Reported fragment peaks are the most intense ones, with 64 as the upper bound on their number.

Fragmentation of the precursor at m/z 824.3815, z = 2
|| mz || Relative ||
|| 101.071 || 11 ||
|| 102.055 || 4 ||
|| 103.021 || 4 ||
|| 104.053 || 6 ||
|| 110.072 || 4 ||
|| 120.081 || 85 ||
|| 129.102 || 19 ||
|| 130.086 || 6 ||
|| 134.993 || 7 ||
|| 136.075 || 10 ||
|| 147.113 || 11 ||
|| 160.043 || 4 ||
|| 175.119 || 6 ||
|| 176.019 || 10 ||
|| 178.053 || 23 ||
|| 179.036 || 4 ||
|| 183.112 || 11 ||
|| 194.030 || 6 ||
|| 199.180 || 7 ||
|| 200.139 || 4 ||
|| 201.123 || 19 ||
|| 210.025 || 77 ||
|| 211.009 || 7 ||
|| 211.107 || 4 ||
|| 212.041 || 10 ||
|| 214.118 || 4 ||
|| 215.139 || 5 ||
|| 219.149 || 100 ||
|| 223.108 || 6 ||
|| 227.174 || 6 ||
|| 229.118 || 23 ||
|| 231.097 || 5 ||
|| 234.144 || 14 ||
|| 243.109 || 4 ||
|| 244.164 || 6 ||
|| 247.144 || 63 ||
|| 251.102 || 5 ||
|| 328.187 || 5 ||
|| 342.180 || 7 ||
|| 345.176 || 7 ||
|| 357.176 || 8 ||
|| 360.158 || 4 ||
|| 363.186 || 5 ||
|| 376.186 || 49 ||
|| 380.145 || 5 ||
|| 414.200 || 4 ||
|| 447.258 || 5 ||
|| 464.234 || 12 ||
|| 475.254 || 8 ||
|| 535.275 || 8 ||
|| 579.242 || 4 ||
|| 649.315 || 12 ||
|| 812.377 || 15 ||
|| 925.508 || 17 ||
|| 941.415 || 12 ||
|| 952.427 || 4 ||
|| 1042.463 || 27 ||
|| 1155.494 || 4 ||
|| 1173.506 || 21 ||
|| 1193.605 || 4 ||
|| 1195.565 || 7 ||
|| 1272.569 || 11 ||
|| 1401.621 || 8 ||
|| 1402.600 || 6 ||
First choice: FVEVMTEYNATQ(deam)SK (99%)
Modified residues: deamidation on Q12; From protein: Syntaxin-1B (STX1B, P61266); Position in protein: 126-139; Organism: Homo sapiens
Labelled peaks:
- 147.113: y1
- 234.144: y2
- 363.186: y3
- 464.234: y4
- 535.275: y5
- 649.315: y6
- 812.377: y7
- 941.415: y8
- 1042.463: y9
- 1173.506: y10
- 1272.569: y11
- 1401.621: y12
- 247.144: b2
- 376.186: b3
- 475.254: b4
- 129.102: y1-18
- 130.086: y1-17
- 345.176: y3-18
- 1155.494: y10-18
- 219.149: a2
- 447.258: a4
- 201.123: internal VE-28
- 211.107: internal VE-18
- 229.118: internal VE
- 231.097: internal TE
- 328.187: internal VEV
- 360.158: internal EVM
- 102.055: immonium E
- 104.053: immonium M
- 120.081: immonium F
- 136.075: immonium Y

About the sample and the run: This sample is of Homo sapiens origin. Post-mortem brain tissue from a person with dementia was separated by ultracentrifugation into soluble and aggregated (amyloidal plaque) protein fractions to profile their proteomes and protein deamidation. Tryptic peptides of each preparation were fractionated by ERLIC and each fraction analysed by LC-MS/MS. Conditions of this sample: run type: fraction series; material: post-mortem brain tissue; clinical group: dementia; fraction: ERLIC fraction 05. Protease for the digest: trypsin. Fragmentation type: HCD.